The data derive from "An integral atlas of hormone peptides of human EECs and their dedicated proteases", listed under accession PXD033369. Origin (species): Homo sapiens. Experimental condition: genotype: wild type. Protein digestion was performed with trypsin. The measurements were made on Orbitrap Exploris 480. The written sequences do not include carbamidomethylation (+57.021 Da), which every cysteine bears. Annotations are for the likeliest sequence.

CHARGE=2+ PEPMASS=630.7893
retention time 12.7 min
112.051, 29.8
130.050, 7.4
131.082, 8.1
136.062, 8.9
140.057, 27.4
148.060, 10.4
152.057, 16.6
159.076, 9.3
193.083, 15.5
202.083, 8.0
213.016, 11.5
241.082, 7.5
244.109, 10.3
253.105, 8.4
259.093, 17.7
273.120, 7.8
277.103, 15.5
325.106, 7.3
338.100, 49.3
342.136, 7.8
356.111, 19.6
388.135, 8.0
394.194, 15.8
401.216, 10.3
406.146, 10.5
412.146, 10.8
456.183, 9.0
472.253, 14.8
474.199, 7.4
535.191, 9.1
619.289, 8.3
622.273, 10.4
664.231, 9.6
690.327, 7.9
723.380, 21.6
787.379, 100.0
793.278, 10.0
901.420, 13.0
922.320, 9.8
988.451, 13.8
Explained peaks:
  148.060 y1
  401.216 y3
  472.253 y4
  619.289 y5
  690.327 y6
  787.379 y7
  394.194 y7^2
  901.420 y8
  988.451 y9
  159.076 b2
  273.120 b3
  474.199 b5
  130.050 y1-H2O
  723.380 y7-CH4SO
  456.183 b5-H2O
  131.082 a2
  622.273 precursor-NH3^2
  202.083 int. NS
Putative peptide: SANSNPAM(+15.99)APRE, very high, 99%
PTMs: oxidation on M8 | Elemental formula: C49H81N17O20S | Explained intensity: 47% | Bond coverage: 9 of 11 | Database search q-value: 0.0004 | Source protein: Somatostatin (SST, P61278) | Protein positions: 89-100 | Organism: Homo sapiens